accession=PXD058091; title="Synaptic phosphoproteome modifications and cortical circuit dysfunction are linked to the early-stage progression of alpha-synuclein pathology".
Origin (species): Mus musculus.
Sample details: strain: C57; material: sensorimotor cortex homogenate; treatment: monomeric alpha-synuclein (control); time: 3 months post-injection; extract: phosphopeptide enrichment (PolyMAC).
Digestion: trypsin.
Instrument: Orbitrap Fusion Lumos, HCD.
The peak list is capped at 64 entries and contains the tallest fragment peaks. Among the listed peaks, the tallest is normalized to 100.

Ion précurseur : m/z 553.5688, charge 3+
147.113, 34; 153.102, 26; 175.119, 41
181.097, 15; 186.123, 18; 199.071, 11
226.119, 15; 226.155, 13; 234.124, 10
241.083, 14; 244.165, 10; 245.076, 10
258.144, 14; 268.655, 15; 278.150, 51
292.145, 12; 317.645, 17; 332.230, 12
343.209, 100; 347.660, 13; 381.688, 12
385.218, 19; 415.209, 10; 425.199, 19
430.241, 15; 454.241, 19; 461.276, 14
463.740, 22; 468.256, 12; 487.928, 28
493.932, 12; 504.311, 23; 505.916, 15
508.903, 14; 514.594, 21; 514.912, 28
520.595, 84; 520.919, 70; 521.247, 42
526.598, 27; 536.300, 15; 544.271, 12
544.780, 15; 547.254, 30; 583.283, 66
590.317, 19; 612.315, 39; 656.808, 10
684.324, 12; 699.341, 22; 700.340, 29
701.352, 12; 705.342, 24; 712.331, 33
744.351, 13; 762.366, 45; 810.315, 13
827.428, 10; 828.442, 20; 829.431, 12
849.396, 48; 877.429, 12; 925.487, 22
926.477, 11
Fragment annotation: 147.113 -> y1 +K, 332.230 -> y3 +GK, 461.276 -> y4 +E, 590.317 -> y5 +E, 705.342 -> y6 +D, 762.366 -> y7 +G, 381.688 -> y7++, 849.396 -> y8 +S, 425.199 -> y8++, 385.218 -> b3 +RVE, 810.315 -> b6 +S(+79.97)EE, 744.351 -> y7-H2O, 454.241 -> b4-H3PO4, 583.283 -> b5-H3PO4, 292.145 -> b5-H3PO4++, 712.331 -> b6-H3PO4, 520.919 -> precursor-H3PO4+++
Top candidate: RVES(+79.97)EESGDEEGKK
How sure: very high
Molecular formula: C62H104N19O32P
Calculated monoisotopic mass: 1657.6832 Da
Intensity explained: 31%
Protein's organism: Mus musculus